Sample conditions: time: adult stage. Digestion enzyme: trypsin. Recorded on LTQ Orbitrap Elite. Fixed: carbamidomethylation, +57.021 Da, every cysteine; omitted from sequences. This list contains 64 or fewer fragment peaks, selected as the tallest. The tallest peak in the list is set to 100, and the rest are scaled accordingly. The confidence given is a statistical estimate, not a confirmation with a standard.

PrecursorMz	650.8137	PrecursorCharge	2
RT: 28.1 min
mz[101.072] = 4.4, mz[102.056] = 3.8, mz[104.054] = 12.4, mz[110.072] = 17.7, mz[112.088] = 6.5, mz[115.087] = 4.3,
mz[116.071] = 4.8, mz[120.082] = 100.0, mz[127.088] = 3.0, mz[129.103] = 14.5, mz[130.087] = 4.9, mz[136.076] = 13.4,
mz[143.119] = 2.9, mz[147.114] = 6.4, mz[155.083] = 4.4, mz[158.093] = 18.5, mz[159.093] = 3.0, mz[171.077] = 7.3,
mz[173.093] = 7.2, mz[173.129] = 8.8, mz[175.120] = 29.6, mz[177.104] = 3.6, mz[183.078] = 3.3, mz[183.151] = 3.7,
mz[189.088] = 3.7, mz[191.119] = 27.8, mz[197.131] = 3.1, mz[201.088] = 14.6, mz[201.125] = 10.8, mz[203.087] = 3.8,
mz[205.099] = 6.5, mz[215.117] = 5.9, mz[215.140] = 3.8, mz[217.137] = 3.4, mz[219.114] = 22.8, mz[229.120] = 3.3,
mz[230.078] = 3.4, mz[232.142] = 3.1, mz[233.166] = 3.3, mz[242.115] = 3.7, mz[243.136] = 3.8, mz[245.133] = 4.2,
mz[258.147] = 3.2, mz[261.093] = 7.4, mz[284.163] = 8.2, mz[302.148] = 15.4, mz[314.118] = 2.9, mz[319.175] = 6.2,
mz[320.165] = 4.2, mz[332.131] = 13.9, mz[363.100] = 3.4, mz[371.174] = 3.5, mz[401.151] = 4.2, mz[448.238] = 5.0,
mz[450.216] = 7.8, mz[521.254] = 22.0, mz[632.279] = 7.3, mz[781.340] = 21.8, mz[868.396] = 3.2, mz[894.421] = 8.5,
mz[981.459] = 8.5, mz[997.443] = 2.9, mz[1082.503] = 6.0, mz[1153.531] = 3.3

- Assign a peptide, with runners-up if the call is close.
  FATSLMEAMSGR
Confidence: 99%

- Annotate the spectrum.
  102.056 E immonium, 104.054 M immonium, 112.088 R-NH3 immonium, 120.082 F immonium, 155.083 internal-AT-H2O, 158.093 y1-NH3, 171.077 internal-TS-H2O, 173.093 internal-AT, 173.129 internal-SL-CO, 175.120 y1, 183.078 internal-EA-H2O, 189.088 internal-TS, 191.119 a2, 201.088 internal-EA, 201.125 internal-SL, 203.087 internal-AM, 215.117 y2-NH3, 217.137 internal-LM-CO, 219.114 b2, 232.142 y2, 245.133 internal-LM, 261.093 internal-ME, 314.118 internal-MEA-H2O, 319.175 y3, 320.165 b3, 332.131 internal-MEA, 450.216 y4, 521.254 y5, 781.340 y7, 894.421 y8, 981.459 y9, 1082.503 y10, 1153.531 y11

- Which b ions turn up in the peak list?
  b2 and b3.